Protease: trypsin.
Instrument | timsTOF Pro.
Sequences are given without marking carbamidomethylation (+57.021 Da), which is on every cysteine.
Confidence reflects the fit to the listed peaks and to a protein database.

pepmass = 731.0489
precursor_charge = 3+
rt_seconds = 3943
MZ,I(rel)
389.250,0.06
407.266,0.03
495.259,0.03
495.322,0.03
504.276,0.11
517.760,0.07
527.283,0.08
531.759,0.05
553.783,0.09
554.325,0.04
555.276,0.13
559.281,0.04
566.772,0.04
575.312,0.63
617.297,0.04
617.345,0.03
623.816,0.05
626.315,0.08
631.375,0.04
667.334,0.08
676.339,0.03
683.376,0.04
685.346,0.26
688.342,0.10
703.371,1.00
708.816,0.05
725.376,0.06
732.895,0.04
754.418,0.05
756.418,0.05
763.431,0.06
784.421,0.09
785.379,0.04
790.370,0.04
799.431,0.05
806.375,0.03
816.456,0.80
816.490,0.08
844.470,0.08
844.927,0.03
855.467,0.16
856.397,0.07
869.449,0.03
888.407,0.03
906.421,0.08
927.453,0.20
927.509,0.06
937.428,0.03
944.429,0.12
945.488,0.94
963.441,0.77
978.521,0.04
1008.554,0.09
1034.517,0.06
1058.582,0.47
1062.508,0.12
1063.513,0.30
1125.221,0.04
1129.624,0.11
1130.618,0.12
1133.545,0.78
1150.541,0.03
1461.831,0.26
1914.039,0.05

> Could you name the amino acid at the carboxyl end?
Arginine, R.

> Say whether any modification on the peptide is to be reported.
No modification to report.

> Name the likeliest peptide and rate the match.
DYTKPAETGVAIELQADTIR [0.99]

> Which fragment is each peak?
y3 (389.25) | y4 (504.28) | y5 (575.31) | y6 (703.37) | y7 (816.46) | y8 (945.49) | y9 (1058.58) | y10 (1129.62) | b8 (906.42) | b9 (963.44) | b10 (1062.51) | b10(2+) (531.76) | b11 (1133.55) | b12(2+) (623.82) | b13(2+) (688.34) | y7-17 (799.43) | b8-18 (888.41) | a10 (1034.52) | p-17(3+) (725.38) | internal-PAETGV (555.28) | y10 isotope (1130.62)

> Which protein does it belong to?
protein-glutamine gamma-glutamyltransferase (LOC109048901, A0A8C1BNH3, Cyprinus carpio), residues 505 to 524.

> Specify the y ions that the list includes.
y3, y4, y5, y6, y7, y8, y9 and y10.

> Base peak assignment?
m/z 703.371: y6, the last 6 residues (QADTIR), charge 1+.

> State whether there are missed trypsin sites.
None present.